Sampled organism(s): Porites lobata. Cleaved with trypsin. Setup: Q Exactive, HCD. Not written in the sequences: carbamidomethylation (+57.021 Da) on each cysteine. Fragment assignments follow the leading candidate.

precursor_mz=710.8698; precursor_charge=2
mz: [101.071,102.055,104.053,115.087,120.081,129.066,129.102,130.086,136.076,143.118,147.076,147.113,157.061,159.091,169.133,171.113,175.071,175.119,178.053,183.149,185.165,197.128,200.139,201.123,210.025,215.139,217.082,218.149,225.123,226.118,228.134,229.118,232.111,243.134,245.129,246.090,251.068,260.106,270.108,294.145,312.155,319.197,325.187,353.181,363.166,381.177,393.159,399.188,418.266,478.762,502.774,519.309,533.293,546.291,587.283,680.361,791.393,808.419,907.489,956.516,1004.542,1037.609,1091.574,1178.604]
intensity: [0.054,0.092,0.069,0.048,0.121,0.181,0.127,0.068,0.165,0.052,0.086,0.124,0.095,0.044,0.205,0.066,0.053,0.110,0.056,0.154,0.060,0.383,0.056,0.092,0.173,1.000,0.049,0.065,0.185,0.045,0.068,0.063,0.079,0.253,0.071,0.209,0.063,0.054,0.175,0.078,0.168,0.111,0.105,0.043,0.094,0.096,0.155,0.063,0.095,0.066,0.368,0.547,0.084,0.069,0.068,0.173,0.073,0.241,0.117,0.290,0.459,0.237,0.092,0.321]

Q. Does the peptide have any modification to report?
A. None.

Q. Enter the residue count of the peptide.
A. A total of 13 residues.

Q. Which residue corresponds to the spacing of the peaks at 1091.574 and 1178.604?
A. The difference is 87.030, which corresponds to serine (S), residue mass 87.032.

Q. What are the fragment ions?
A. y1 147.113, y2 218.149, y3 319.197, y4 418.266, y5 533.293, y6 680.361, y7 808.419, y8 907.489, y9 1004.542, y9++ 502.774, y10 1091.574, y10++ 546.291, y11 1178.604, b2 243.134, y1-H2O 129.102, y1-NH3 130.086, y2-H2O 200.139, y2-NH3 201.123, y7-NH3 791.393, b2-H2O 225.123, b3-H2O 312.155, b4-H2O 399.188, a1 102.055, a2 215.139, internal-SS-CO 147.076, internal-SS-H2O 157.061, internal-PV-CO 169.133, internal-SS 175.071, internal-PV 197.128, internal-VQ 228.134, internal-PVQ 325.187, internal-PVQFD 587.283, Imm-Q 101.071, Imm-F 120.081

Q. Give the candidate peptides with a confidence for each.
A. EISSPVQFDVTAK
P(correct): 99%

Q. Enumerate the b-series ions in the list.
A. b2.

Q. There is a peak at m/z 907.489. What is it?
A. At m/z 907.489 the ion is y8, which denotes the last 8 residues (VQFDVTAK), charge 1+.

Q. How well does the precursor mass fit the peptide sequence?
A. Taking 710.8696 as the calculated m/z, the error equals +0.3 ppm.

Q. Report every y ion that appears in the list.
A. y1, y2, y3, y4, y5, y6, y7, y8, y9, y10 and y11.